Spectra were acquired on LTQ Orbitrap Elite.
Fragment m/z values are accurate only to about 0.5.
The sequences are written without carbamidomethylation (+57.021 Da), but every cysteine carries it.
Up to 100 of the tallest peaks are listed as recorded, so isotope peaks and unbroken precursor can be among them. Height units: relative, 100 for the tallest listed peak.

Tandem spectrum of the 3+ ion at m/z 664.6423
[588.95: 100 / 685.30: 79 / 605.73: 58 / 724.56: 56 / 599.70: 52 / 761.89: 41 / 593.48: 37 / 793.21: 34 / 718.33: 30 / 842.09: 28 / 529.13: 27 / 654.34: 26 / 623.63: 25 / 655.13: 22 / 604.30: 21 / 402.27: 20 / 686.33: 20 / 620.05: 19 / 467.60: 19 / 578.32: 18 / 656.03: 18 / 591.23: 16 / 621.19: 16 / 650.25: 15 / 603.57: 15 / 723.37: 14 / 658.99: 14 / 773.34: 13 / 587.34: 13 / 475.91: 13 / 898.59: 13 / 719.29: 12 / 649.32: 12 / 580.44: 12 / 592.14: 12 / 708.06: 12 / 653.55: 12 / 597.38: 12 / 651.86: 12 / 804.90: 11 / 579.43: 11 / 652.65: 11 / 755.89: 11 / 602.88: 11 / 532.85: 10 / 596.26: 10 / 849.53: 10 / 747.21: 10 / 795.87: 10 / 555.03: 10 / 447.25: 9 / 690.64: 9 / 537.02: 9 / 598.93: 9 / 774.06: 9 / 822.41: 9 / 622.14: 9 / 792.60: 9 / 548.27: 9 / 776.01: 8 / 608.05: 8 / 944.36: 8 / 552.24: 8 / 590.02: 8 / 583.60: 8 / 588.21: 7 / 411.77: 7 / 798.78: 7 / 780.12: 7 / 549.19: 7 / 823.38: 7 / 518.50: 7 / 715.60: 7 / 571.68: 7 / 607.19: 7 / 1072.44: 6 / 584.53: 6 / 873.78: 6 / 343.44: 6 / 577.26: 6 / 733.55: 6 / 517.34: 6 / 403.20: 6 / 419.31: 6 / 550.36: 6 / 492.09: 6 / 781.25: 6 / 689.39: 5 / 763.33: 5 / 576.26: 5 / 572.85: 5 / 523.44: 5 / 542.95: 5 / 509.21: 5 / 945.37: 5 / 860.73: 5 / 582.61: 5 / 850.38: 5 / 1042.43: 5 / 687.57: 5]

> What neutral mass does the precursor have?
Neutral mass: 1990.905 Da; formula: (m/z − 1.00728) × 3.

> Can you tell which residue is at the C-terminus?
R (arginine).

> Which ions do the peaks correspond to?
y3 +LNR = 402.27; y4 +D = 517.34; y6 +PA = 685.30; y7 +H = 822.41; y8 2+ +Q = 475.91; y10 2+ +PE = 588.95; y12 2+ +AS(ph) = 708.06; y13 2+ +M = 773.34; y14 2+ +H = 842.09; y15 2+ +L = 898.59; b4 = 447.25; b5 +M = 578.32; b6 +A = 649.32; b9 +S(ph)PE = 1042.43; b14 2+ = 795.87; y13-H3PO4 2+ = 724.56; y14-H3PO4 2+ = 793.21; b7-H3PO4 = 718.33; b10-H3PO4 = 1072.44; b10-H3PO4 2+ = 537.02; b11-H3PO4 2+ = 605.73; b13-H3PO4 2+ = 689.39; b16-H3PO4 2+ = 860.73; y15 3+ or y16-H3PO4 3+ = 599.70; y3 13C = 403.20; y6 13C = 686.33; b7-H3PO4 13C = 719.29

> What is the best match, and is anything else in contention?
PVLHMAS(ph)PEQHPADLNR 0.99

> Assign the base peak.
For m/z 588.95, the assignment is y10 2+: the last 10 residues (PEQHPADLNR), charge 2+.